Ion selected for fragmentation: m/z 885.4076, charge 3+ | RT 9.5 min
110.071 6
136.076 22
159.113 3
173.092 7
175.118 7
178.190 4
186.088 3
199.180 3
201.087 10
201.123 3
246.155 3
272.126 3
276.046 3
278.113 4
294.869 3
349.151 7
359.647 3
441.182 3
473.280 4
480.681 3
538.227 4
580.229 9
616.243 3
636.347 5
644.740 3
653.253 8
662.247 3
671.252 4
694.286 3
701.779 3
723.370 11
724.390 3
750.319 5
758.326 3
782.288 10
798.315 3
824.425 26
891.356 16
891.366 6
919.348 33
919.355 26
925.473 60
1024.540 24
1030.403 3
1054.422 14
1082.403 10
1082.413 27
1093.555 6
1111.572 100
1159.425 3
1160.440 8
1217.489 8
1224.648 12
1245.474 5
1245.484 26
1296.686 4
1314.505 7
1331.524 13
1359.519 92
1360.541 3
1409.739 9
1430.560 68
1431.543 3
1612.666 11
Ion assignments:
y1: 175.118
y2: 246.155
y4: 473.280
y5: 636.347
y6: 723.370
y7: 824.425
y8: 925.473
y9: 1024.540
y10: 1111.572
y11: 1224.648
y13: 1409.739
b2: 201.087
b3: 272.126
b5: 538.227
b6: 653.253
b7: 782.288
b8: 919.355
b9: 1082.413
b10: 1245.484
b11: 1359.519
b12: 1430.560
y10-H2O: 1093.555
b11-H2O^2: 671.252
b14-H2O: 1612.666
a2: 173.092
a8: 891.356
a9: 1054.422
a10: 1217.489
a11: 1331.524
internal NA: 186.088
internal IS: 201.123
internal YN: 278.113
internal YNA: 349.151
immonium H: 110.071
immonium Y: 136.076
Best candidate: AEAEHDEHYYNAISVTTSYNLAR
Posterior probability: 99%
Chemical formula: C115H168N32O41; Calculated mass: 2653.2045 Da; Intensity explained: 82%; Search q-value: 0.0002; Observed mass: 2653.201 Da

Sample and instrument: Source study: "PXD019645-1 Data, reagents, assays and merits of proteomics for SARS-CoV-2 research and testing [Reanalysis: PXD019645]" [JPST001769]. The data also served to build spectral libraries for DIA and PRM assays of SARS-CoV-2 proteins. Proteins were proteolysed with trypsin. For these measurements the instrument was Orbitrap Fusion Lumos.